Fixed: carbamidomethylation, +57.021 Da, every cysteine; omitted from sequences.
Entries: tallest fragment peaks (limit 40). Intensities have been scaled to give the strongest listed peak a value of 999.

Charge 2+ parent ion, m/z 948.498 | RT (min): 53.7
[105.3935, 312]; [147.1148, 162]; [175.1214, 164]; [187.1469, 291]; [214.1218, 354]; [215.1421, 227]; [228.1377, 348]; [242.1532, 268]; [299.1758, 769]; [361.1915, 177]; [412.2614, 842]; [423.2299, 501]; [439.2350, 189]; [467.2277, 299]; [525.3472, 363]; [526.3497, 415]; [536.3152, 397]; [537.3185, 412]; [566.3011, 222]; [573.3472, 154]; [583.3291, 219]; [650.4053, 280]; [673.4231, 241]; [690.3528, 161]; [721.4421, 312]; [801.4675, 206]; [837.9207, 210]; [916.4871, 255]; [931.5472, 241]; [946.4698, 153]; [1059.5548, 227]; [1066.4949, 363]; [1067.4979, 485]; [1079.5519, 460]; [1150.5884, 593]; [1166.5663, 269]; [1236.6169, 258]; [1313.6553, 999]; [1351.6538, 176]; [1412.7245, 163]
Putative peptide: ALGAGNVYAYDLDEVAVR
Conf.: probable
Modifications: none
Monoisotopic mass: 1894.9425 Da
Matched intensity: 35%
Bonds covered: 8 of 17
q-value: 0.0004
Protein match: Ribosomal protein L11 methyltransferase (prmA, A0A7Z8CWZ3)
Taxon: Carnobacterium divergens
Stretches of unproven order: A1-G3, A4-N6, D11-D13, E14-V17
Fragment assignments:
  175.1214 y1
  242.1532 b3
  299.1758 internal-LGAG
  467.2277 b6-NH3
  566.3011 b7-NH3
  573.3472 y5
  583.3291 b7
  916.4871 y8
  1079.5519 y9
  1150.5884 y10
  1313.6553 y11
  1412.7245 y12

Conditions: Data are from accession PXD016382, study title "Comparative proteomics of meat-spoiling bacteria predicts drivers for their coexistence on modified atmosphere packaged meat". Recorded for this sample: material: bacterial cells; medium: meat simulation medium; time: exponential growth phase. Enzymatic digestion was performed using trypsin. Measured on Q Exactive HF-X (HCD).